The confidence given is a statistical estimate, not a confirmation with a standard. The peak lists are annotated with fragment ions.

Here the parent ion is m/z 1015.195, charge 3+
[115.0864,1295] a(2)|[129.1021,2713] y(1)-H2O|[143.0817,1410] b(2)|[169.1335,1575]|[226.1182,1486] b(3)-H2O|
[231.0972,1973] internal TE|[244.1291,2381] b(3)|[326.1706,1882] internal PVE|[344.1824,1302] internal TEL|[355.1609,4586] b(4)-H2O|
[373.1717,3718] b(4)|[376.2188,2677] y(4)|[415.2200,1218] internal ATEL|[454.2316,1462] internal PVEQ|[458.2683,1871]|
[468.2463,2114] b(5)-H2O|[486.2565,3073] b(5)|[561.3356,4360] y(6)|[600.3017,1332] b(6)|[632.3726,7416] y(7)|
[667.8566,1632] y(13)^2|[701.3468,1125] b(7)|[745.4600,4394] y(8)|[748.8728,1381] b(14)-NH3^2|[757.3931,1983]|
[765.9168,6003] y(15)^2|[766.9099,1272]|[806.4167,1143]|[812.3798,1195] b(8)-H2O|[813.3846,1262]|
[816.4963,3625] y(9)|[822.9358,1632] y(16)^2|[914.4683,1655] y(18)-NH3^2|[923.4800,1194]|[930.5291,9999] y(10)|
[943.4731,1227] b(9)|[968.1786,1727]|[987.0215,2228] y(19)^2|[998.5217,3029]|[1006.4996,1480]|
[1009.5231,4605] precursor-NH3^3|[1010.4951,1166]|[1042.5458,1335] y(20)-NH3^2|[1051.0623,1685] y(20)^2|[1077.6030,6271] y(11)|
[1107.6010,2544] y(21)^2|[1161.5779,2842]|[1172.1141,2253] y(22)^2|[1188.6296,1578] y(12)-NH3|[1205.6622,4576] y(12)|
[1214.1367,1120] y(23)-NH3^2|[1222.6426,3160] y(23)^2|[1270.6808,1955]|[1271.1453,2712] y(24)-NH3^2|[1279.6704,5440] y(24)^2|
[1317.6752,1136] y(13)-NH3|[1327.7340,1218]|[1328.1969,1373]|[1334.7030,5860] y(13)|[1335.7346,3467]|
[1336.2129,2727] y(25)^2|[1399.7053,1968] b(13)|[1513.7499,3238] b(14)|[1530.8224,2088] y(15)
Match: AATELNTELQKAENPVEQFNAIAGKTGAK
Match confidence: 0.99
Close rivals: nothing close
Monoisotopic mass: 3042.5622 Da
Explained intensity: 83%
Residues whose order the peaks leave open: K11-E13, P15-V16, G24-K25, T26-K29

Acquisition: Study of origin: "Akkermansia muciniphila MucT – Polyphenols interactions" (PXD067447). The sample was taken from Akkermansia muciniphila ATCC BAA-835. Conditions of this sample: strain: MucT (ATCC BAA-835); material: cells; medium: basal medium; treatment: vehicle control; time: 21 h. The protease used was trypsin. Data were collected with HCD fragmentation on Orbitrap Exploris 480.